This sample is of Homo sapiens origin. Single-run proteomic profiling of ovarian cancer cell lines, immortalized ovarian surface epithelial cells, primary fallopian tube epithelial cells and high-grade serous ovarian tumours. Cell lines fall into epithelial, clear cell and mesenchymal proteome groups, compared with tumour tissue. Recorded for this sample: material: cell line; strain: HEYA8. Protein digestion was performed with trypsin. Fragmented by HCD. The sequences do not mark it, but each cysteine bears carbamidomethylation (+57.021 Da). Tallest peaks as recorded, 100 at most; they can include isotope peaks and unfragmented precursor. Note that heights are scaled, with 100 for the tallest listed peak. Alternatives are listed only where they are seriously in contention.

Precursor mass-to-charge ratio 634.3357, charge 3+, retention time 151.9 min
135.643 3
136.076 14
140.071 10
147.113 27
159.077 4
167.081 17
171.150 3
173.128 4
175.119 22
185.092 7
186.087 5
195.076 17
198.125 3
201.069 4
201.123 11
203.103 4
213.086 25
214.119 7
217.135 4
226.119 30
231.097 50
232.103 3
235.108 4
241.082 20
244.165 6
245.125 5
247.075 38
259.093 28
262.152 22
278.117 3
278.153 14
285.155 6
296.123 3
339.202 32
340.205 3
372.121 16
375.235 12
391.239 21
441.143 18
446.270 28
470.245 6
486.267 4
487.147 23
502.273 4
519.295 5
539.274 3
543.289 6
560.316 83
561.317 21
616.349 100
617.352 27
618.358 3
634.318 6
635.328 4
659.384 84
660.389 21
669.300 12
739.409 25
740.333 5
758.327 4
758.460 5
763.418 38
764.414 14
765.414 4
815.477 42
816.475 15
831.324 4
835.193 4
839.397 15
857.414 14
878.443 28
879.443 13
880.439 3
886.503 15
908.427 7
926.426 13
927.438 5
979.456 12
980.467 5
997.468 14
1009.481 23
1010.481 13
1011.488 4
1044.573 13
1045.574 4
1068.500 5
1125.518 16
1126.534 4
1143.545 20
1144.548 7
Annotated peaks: 175.119 -> y1 +R, 262.152 -> y2 +S, 375.235 -> y3 +I, 446.270 -> y4 +A, 560.316 -> y5 +N, 659.384 -> y6 +V, 758.460 -> y7 +V, 815.477 -> y8 +G, 886.503 -> y9 +A, 1044.573 -> y11 +SA, 231.097 -> b2 +ET, 857.414 -> b8, 1143.545 -> b12, 245.125 -> y2-17, 543.289 -> y5-17, 213.086 -> b2-18, 669.300 -> b6-18, 740.333 -> b7-18, 839.397 -> b8-18, 926.426 -> b9-18, 997.468 -> b10-18, 1068.500 -> b11-18, 1125.518 -> b12-18, 203.103 -> a2, 159.077 -> int SA, 173.128 -> int IS-28, 186.087 -> int NA, 201.123 -> int IS, 214.119 -> int VN, 285.155 -> int VNA, 232.103 -> b2 M+1, 561.317 -> y5 M+1, 660.389 -> y6 M+1, 816.475 -> y8 M+1, 927.438 -> b9-18 M+1, 1045.574 -> y11 M+1, 1144.548 -> b12 M+1
ID: ETAFTHAVSAAGVVNAISR, confident, 99%
Theoretical neutral mass: 1899.9803 Da
Mass error: +2.6 ppm
Share of listed intensity explained: 47%
Bond coverage: 11 of 18
Taxon: Homo sapiens
Neutral mass: 1899.985 Da
Residues the ladder does not order: E1-T2, A3-V8, S9-A10